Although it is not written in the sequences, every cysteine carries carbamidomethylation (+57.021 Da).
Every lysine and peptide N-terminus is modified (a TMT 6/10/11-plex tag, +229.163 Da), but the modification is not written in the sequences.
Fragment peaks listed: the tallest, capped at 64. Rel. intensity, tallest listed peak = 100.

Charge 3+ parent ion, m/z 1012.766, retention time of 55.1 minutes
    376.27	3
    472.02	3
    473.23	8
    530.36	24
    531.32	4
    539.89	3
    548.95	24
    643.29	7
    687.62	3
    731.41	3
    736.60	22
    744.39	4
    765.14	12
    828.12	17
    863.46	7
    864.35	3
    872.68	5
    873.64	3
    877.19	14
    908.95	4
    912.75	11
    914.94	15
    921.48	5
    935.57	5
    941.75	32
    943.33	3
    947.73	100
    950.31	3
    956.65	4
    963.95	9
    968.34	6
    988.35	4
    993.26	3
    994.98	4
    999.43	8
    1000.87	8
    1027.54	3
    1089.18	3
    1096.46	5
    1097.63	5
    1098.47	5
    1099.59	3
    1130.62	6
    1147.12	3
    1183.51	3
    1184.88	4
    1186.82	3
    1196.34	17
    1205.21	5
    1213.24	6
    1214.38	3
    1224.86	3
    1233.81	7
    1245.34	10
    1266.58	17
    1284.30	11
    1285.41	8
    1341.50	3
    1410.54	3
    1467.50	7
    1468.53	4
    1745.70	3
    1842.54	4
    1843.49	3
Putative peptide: DEEQS(+79.97)EADAGS(+79.97)GPPT(+79.97)PGPTTLGPK
ID confidence: fairly high
Alternative assignments: none
Modifications: phosphorylation on S5, phosphorylation on S11 and phosphorylation on T15
Chemical formula: C113[13C]8H195N28[15N]2O54P3
Monoisotopic mass: 3035.2857 Da
Explained intensity: 46%
Bonds covered: 13 of 23
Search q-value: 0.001
Protein match: Helicase SRCAP (SRCAP, Q6ZRS2)
Species: Homo sapiens
Precursor neutral mass: 3035.276 Da
Order taken from the database: D1-Q4, S5-D8, P13-T15, G17-T19
What each peak is:
376.27	y1
473.23	y2
530.36	y3
643.29	y4
744.39	y5
999.43	y8
548.95	y9++
736.60	y12++
765.14	y13++
877.19	y15++
912.75	y16++
731.41	b4
1213.24	b8
1284.30	b9
1341.50	b10
828.12	y15-H3PO4++
863.46	y16-H3PO4++
956.65	y18-H3PO4++
1196.34	b8-NH3
1410.54	b11-H3PO4
1467.50	b12-H3PO4
1842.54	b15-H3PO4
1245.34	b21-H2O++ or b21-NH3++
531.32	y3 isotope
1214.38	b8 isotope
1285.41	b9 isotope
1468.53	b12-H3PO4 isotope
1843.49	b15-H3PO4 isotope

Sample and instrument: Organism: Homo sapiens. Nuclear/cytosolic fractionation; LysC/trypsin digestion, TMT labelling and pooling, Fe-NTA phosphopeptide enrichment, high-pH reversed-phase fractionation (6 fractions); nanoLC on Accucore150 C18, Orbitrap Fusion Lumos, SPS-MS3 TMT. Conditions of this sample: strain: HEK293T; material: cells; extract: phosphopeptide enrichment (Fe-NTA); fraction: 2. Proteins were cut into peptides with trypsin. The instrument was Orbitrap Fusion Lumos, and the fragmentation method was CID. Fragment m/z values are accurate only to about 0.5.